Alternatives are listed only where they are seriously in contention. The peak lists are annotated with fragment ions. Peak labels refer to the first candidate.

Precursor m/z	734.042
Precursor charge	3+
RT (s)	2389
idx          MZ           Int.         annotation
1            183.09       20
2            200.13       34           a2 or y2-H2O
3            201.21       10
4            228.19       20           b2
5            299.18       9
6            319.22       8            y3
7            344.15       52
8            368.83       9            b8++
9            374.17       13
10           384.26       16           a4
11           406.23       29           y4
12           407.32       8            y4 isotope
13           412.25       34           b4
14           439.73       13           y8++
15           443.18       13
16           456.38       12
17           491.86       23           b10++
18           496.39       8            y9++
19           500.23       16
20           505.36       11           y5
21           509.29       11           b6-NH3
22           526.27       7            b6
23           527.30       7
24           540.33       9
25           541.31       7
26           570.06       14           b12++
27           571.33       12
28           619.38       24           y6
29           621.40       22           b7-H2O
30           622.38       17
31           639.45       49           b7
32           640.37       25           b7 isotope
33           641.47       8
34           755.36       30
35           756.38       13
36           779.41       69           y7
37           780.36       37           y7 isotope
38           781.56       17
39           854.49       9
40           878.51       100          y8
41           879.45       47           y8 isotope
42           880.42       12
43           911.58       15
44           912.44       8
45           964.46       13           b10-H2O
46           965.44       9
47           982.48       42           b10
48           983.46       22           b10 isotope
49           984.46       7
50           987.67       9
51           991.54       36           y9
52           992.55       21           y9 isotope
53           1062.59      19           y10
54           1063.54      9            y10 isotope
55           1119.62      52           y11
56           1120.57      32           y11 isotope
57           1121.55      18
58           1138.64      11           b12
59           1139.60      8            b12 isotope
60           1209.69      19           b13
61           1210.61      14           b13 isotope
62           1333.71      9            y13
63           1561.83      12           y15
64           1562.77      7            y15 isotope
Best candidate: QVPSGGLPMDVGAIVC[Carbamidomethyl]NVSTAK
P(correct): 99%
Molecular formula: C93H158N26O31S2
Explained intensity: 73%
Backbone bonds with an ion: 16 of 21
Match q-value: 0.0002
Precursor neutral mass: 2199.104 Da
Residues whose order the peaks leave open: Q1-V2, P3-S4, T20-K22

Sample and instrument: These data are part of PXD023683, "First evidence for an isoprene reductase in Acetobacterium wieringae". Digestion: trypsin. Measured on Orbitrap Fusion Lumos (HCD). MS2 resolution: low (0.5 m/z tolerance).